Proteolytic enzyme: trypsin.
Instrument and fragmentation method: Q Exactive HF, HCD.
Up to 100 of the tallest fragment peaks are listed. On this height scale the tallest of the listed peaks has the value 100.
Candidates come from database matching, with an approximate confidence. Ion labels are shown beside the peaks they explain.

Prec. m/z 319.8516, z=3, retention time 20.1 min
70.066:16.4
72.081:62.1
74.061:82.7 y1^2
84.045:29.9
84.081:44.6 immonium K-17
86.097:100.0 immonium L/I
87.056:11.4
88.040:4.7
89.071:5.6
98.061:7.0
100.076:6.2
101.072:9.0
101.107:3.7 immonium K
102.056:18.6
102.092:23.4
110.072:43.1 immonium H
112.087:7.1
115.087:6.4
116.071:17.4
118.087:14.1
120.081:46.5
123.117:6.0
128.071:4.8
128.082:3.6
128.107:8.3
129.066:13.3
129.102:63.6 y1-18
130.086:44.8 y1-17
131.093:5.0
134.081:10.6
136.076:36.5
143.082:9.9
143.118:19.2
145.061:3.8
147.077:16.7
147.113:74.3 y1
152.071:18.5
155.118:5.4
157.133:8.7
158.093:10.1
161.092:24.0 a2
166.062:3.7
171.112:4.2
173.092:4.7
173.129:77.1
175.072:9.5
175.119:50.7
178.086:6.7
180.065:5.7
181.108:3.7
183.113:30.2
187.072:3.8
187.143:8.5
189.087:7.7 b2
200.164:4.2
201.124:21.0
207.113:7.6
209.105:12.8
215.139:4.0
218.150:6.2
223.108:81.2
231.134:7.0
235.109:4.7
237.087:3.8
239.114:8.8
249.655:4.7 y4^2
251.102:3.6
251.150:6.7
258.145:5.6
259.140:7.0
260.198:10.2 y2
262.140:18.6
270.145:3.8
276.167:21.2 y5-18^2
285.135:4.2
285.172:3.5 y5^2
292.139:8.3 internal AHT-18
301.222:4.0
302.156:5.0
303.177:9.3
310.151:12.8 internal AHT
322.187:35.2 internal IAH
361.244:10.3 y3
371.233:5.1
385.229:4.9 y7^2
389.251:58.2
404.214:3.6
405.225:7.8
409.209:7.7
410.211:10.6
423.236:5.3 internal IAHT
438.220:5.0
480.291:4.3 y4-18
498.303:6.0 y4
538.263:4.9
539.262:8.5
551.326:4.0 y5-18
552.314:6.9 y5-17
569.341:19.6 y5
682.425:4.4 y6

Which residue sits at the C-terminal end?
Lysine, i.e. K.

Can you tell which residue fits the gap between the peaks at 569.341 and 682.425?
The observed gap, 113.084, agrees with the residue mass of leucine or isoleucine (L/I), 113.084.

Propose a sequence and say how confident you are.
TSSIAHTIK (99%)

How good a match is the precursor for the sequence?
Theoretical m/z = 319.8503, thus error = +4.0 ppm.